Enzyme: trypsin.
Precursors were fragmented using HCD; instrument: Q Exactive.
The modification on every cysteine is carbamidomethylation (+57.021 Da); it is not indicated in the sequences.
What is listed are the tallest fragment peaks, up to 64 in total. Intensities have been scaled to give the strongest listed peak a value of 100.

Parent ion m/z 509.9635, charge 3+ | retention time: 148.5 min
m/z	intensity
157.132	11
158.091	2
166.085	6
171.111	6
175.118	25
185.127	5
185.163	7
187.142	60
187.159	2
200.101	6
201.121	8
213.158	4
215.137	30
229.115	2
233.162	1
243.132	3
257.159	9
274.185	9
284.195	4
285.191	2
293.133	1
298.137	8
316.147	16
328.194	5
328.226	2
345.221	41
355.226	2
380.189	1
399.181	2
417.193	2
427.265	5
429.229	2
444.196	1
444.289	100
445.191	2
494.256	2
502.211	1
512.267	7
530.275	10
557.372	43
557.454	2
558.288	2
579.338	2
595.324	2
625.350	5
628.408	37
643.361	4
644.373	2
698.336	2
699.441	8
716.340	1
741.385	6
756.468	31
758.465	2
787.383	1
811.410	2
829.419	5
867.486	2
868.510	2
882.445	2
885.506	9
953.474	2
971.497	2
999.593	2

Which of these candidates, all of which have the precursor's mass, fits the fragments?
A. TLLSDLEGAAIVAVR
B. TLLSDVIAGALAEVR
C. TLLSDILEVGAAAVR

A fits best.

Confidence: almost certain
Matched peaks: AI-CO internal = 157.132, y1-NH3 = 158.091, VA internal = 171.111, y1 = 175.118, AI internal = 185.127, IV-CO internal = 185.163, a2 = 187.142, GAA internal = 200.101, LS internal = 201.121, IV internal = 213.158, b2 = 215.137, DL internal = 229.115, LE internal = 243.132, y2-NH3 = 257.159, y2 = 274.185, AIV internal = 284.195, LSD-H2O internal = 298.137, LSD internal = 316.147, y3-NH3 = 328.194, y3 = 345.221, y4-NH3 = 427.265, LLSD internal = 429.229, y4 = 444.289, SDLE internal = 445.191, b5-H2O = 512.267, b5 = 530.275, y5 = 557.372, b6-H2O = 625.350, y6 = 628.408, b6 = 643.361, y7 = 699.441, y8 = 756.468, b8-H2O = 811.410, b8 = 829.419, b9-H2O = 882.445, y9 = 885.506, b10 = 971.497